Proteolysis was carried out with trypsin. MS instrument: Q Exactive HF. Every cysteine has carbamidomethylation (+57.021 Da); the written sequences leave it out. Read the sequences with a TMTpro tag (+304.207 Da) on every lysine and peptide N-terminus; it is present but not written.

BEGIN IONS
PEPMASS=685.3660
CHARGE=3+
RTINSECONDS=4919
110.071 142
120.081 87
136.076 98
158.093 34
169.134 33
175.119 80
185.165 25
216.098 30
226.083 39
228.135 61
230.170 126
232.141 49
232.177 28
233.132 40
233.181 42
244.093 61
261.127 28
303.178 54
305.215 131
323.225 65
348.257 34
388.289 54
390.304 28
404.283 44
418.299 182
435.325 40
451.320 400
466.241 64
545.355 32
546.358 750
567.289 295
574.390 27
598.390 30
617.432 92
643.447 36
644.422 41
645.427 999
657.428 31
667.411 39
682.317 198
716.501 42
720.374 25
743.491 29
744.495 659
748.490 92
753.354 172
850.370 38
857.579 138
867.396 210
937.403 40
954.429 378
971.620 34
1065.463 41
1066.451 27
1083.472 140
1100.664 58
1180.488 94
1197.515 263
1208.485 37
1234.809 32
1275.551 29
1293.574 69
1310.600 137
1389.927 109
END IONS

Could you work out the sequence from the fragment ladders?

The 3+ precursor ion, m/z 685.3660, has neutral mass 2053.076 Da.

From the C-terminus, the y series, with water plus one proton (19.018) as its origin:
y1 175.119: +156.101 = R
y2 232.141: +57.022 = G
y3 303.178: +71.037 = A
y4 466.241: +163.063 = Y
y5 567.289: +101.048 = T
y6 682.317: +115.028 = D
y7 753.354: +71.037 = A
y8 867.396: +114.042 = N
y9 954.429: +87.033 = S
y10 1083.472: +129.043 = E
y11 1197.515: +114.043 = N
y12 1310.600: +113.085 = L/I
How far from the last y ion to MH+? 743.48 = a gap (residues unknown)

b series, read from the N-terminus, beginning at a proton (1.007):
b1 418.299: +417.292 = L/I with the terminal +304.21
b2 546.358: +128.059 = Q
b3 645.427: +99.069 = V
b4 744.495: +99.068 = V
b5 857.579: +113.084 = L/I
b6 971.620: +114.041 = N
b7 1100.664: +129.044 = E

Matched peptide: LQVVLNESNADTYAGR. Calculated mass: 2053.076 Da. The masses do not tell L from I, so that choice is not read from the ladders.

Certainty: 99%
Interpreted peaks:
m/z 136.076: imm(Y)
m/z 158.093: y1-NH3
m/z 175.119: y1
m/z 216.098: NE-CO internal
m/z 226.083: NE-H2O internal
m/z 228.135: QV internal
m/z 232.141: y2
m/z 244.093: NE internal
m/z 303.178: y3
m/z 305.215: tag ion
m/z 390.304: a1
m/z 418.299: b1
m/z 466.241: y4
m/z 546.358: b2
m/z 567.289: y5
m/z 617.432: a3
m/z 645.427: b3
m/z 682.317: y6
m/z 716.501: a4
m/z 744.495: b4
m/z 753.354: y7
m/z 850.370: y8-NH3
m/z 857.579: b5
m/z 867.396: y8
m/z 937.403: y9-NH3
m/z 954.429: y9
m/z 971.620: b6
m/z 1065.463: y10-H2O
m/z 1066.451: y10-NH3
m/z 1083.472: y10
m/z 1100.664: b7
m/z 1180.488: y11-NH3
m/z 1197.515: y11
m/z 1293.574: y12-NH3
m/z 1310.600: y12